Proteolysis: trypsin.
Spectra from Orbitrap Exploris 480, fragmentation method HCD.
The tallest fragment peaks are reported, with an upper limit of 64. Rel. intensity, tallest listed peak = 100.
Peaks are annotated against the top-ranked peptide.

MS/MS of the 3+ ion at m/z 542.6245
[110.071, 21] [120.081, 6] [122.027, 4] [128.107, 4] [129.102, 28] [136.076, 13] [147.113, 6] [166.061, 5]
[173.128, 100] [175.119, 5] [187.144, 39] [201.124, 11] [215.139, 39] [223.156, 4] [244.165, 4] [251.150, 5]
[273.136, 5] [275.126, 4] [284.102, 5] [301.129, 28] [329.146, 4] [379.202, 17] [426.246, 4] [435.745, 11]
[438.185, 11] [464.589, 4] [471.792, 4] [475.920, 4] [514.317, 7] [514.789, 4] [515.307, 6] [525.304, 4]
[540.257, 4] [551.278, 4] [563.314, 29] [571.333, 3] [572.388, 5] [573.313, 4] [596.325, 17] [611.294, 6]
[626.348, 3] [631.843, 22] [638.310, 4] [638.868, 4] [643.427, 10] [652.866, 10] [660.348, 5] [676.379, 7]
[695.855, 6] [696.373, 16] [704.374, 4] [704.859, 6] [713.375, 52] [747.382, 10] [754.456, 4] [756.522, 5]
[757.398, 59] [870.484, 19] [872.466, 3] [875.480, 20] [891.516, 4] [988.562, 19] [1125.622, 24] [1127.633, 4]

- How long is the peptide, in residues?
  Peptide length = 13 residues.

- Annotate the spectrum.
  173.13 a2, 713.38 y11(2+), 563.31 y9(2+), 301.13 int YH, 1125.62 y9, 631.84 y10(2+), 110.07 H immonium, 875.48 y7, 988.56 y8, 136.08 Y immonium, 201.12 b2, 747.38 y6, 704.86 y11-NH3(2+), 273.14 int YH-CO, 251.15 int HI, 275.13 int HH, 122.03 y1, 475.92 y11(3+), 223.16 int HI-CO, 638.31 b5, 704.37 y11-H2O(2+)

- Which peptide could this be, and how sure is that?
  1) SIYHHIKNRLELC - 0.99
Probably mixed in: TIIPSHAFAK (2+), giving 147.11 y1, 215.14 b2, 573.31 y5, 660.35 y6, 757.40 y7, 870.48 y8